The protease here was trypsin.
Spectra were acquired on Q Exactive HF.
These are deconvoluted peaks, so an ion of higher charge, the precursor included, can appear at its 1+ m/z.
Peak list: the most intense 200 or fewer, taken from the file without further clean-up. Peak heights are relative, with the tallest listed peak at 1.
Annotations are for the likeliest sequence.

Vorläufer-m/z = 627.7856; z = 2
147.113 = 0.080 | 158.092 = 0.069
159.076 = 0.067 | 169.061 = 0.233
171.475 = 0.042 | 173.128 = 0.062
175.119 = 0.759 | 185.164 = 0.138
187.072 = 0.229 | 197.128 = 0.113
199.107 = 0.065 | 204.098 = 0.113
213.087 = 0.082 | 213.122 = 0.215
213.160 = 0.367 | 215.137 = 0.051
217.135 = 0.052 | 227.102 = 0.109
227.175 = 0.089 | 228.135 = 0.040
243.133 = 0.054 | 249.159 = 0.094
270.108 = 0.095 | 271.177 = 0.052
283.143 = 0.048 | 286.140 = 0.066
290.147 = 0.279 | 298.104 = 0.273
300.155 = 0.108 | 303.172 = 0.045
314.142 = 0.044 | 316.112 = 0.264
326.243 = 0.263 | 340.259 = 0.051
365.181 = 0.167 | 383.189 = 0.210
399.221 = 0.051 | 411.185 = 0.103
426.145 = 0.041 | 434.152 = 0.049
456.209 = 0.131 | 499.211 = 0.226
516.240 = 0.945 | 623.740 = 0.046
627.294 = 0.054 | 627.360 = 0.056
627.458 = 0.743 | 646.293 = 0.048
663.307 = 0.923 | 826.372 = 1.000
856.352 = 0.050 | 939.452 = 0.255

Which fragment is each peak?
826.372  y6
516.240  y4
663.307  y5
175.119  y1
290.147  y2
298.104  b3-H2O
316.112  b3
939.452  y7
169.061  b2-H2O
187.072  b2
499.211  y4-NH3
227.102  int. PE
300.155  int. GEL
411.185  b4-H2O
158.092  y1-NH3
159.076  a2
199.107  int. PE-CO
243.133  int. EL
215.137  int. EL-CO
646.293  y5-NH3

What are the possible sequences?
EGELYFPEDR (99%)

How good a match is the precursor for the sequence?
The mass error is +0.2 ppm, as the calculated m/z is 627.7855.

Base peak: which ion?
mz=826.372; ion=y6; description=the last 6 residues (YFPEDR), charge 1+

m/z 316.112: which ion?
That's b3 at m/z 316.112, in other words the first 3 residues (EGE), charge 1+.